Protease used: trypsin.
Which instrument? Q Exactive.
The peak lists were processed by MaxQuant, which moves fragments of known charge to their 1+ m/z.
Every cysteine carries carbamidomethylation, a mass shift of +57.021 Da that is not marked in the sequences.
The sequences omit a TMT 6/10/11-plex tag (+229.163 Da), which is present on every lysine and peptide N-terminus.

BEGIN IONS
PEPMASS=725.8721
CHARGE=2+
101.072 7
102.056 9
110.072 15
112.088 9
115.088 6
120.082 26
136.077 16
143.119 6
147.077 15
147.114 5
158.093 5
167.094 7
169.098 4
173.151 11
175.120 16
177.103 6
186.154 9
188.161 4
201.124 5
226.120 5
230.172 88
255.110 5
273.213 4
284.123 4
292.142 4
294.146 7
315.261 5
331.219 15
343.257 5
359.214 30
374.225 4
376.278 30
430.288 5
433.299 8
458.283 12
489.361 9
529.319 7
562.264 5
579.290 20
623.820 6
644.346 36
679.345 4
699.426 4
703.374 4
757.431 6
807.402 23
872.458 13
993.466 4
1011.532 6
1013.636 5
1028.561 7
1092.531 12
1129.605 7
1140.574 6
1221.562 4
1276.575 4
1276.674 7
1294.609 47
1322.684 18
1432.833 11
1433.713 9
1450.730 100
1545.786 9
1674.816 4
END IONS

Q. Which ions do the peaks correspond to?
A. 147.077 = y1, 294.146 = y2, 579.290 = y4, 807.402 = y6, 993.466 = y8, 1092.531 = y9, 359.214 = b1, 458.283 = b2, 529.319 = b3, 644.346 = b4, 757.431 = b5, 872.458 = b6, 1028.561 = b7, 562.264 = y4-NH3, 1011.532 = b7-NH3, 1140.574 = b8-NH3, 331.219 = a1, 430.288 = a2, 101.072 = immonium Q, 102.056 = immonium E, 112.088 = immonium R-NH3, 120.082 = immonium F, 230.172 = whole tag

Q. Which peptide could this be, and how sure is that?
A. EVADLDREFQ
Confidence in the match: 99%
Could also be: none found

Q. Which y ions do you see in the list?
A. y1, y2, y4, y6, y8 and y9.

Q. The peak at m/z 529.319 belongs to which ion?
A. m/z: 529.319 | Ion: b3 | Description: the first 3 residues (EVA), charge 1+

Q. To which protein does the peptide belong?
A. Hypothetical outer membrane protein (H16_A2046, Q0KA25), residues 99 to 108.

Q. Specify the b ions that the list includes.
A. b1, b2, b3, b4, b5, b6 and b7.